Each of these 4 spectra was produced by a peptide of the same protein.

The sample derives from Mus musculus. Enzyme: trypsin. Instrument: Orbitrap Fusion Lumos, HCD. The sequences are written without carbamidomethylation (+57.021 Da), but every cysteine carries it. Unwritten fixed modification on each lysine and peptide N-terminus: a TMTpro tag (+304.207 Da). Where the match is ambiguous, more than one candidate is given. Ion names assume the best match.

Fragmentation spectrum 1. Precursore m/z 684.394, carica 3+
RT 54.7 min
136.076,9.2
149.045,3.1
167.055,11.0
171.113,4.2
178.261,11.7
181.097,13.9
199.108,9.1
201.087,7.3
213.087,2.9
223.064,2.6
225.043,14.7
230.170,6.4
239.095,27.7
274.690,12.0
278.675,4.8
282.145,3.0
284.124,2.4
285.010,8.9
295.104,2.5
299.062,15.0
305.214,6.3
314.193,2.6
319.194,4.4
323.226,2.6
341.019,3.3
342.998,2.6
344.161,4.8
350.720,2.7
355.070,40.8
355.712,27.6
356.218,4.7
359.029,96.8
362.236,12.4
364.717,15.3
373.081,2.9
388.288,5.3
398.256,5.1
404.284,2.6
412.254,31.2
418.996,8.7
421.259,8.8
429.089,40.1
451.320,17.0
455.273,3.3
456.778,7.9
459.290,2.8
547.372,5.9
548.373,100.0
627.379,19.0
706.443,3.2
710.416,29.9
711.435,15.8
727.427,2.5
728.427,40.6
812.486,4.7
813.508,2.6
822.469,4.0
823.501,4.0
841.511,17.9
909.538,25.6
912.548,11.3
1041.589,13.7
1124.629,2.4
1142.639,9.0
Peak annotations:
m/z 451.320: y1+
m/z 548.373: y2+
m/z 274.690: y2++
m/z 711.435: y3+
m/z 356.218: y3++
m/z 812.486: y4+
m/z 909.538: y5+
m/z 455.273: y5++
m/z 362.236: b1+
m/z 459.290: b2+
m/z 627.379: b4+
m/z 728.427: b5+
m/z 841.511: b6+
m/z 912.548: b7+
m/z 1041.589: b8+
m/z 1142.639: b9+
m/z 710.416: b5-H2O+
m/z 823.501: b6-H2O+
m/z 1124.629: b9-H2O+
m/z 171.113: int TP-CO
m/z 181.097: int TP-H2O
m/z 199.108: int TP
m/z 201.087: int AE
m/z 136.076: imm Y
m/z 305.214: intact tag
Best candidate: GPPATLAETPTYPK
Confidence: secure

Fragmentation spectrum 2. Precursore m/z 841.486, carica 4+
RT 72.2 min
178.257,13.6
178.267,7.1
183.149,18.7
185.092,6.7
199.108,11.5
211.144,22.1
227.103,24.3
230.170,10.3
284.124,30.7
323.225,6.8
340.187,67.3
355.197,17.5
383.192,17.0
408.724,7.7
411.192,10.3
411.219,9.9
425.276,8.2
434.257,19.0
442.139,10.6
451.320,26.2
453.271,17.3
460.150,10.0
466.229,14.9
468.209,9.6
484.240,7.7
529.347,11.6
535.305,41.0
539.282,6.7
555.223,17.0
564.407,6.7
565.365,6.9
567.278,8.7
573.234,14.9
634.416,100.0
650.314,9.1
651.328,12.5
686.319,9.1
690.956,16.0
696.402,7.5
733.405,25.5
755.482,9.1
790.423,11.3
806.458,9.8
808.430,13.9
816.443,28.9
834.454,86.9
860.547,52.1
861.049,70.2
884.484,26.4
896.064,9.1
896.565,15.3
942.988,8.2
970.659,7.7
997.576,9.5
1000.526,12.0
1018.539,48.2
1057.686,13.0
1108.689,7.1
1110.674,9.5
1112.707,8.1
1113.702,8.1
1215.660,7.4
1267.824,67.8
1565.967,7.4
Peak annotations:
m/z 451.320: y1+
m/z 970.659: y3+
m/z 1057.686: y4+
m/z 529.347: y4++
m/z 1267.824: y6+
m/z 634.416: y6++
m/z 690.956: y7++
m/z 755.482: y8++
m/z 860.547: y10++
m/z 896.064: y11++
m/z 434.257: b1+
m/z 535.305: b2+
m/z 733.405: b4+
m/z 834.454: b5+
m/z 1018.539: b7+
m/z 816.443: b5-H2O+
m/z 1000.526: b7-H2O+
m/z 806.458: a5+
m/z 183.149: int PL-CO
m/z 185.092: int PS
m/z 199.108: int TP
m/z 211.144: int PL
m/z 227.103: int PE
m/z 284.124: int PEG
m/z 340.187: int PLE
m/z 383.192: int TPSP
m/z 453.271: int PLEI
m/z 468.209: int PSPEG
m/z 484.240: int PTTPS
m/z 567.278: int PSPEGV
m/z 861.049: y10++ isotope
m/z 896.565: y11++ isotope
Best candidate: ETPTTPSPEGVTAAPLEIPISSKK
Confidence: secure

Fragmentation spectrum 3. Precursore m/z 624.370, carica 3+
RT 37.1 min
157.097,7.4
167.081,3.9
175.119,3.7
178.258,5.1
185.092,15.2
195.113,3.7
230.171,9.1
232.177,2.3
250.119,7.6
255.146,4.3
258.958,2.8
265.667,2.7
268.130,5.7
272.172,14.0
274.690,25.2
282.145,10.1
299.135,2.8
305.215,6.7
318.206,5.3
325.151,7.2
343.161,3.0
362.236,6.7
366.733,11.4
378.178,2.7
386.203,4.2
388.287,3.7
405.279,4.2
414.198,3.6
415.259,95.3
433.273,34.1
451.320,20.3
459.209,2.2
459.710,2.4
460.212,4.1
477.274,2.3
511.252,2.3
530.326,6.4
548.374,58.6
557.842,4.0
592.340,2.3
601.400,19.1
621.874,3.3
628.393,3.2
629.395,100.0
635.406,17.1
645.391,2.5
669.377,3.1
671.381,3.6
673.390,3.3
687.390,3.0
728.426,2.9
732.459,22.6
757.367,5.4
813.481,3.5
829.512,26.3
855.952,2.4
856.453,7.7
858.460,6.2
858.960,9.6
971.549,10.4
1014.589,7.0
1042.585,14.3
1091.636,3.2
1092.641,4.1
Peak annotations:
m/z 451.320: y1+
m/z 548.374: y2+
m/z 274.690: y2++
m/z 635.406: y3+
m/z 318.206: y3++
m/z 732.459: y4+
m/z 366.733: y4++
m/z 829.512: y5+
m/z 415.259: y5++
m/z 362.236: b1+
m/z 433.273: b2+
m/z 530.326: b3+
m/z 629.395: b4+
m/z 813.481: b6+
m/z 971.549: b8+
m/z 1042.585: b9+
m/z 405.279: a2+
m/z 601.400: a4+
m/z 1014.589: a9+
m/z 157.097: int PS-CO
m/z 167.081: int PS-H2O
m/z 185.092: int PS
m/z 195.113: int PP
m/z 282.145: int PPS
m/z 343.161: int PSTG
m/z 414.198: int PSTGA
m/z 511.252: int PSTGAP
m/z 305.215: intact tag
Best candidate: GAPVPSTGAPPSPK
Confidence: secure

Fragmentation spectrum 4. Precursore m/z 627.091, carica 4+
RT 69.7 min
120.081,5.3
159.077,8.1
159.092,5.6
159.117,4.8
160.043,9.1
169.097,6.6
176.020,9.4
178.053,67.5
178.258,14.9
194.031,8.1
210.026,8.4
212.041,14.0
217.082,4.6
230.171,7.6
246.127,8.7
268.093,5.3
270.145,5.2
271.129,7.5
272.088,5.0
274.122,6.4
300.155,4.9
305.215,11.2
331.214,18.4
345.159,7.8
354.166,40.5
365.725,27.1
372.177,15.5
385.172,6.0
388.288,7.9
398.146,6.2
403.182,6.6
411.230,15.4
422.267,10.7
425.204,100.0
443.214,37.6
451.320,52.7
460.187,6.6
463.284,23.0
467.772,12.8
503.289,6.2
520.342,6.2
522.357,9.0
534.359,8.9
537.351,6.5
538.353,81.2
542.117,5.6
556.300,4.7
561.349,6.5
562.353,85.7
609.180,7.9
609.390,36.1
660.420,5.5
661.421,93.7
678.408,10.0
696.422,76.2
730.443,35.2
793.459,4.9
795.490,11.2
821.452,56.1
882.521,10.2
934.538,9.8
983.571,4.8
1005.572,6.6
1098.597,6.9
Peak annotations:
m/z 451.320: y1+
m/z 538.353: y2+
m/z 609.390: y3+
m/z 696.422: y4+
m/z 795.490: y5+
m/z 882.521: y6+
m/z 983.571: y7+
m/z 1098.597: y8+
m/z 463.284: b2+
m/z 562.353: b3+
m/z 661.421: b4+
m/z 821.452: b5+
m/z 934.538: b6+
m/z 1005.572: b7+
m/z 520.342: y2-H2O+
m/z 678.408: y4-H2O+
m/z 534.359: a3+
m/z 793.459: a5+
m/z 159.077: int SA
m/z 217.082: int DT
m/z 246.127: int CL-CO
m/z 274.122: int CL
m/z 300.155: int LAD
m/z 345.159: int CLA
m/z 403.182: int DSSL
m/z 460.187: int CLAD
m/z 305.215: intact tag
Best candidate: GTVVCLADSSLDTSVSASK
Confidence: secure

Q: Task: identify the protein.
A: Nascent polypeptide-associated complex subunit alpha, muscle-specific form (Naca, P70670).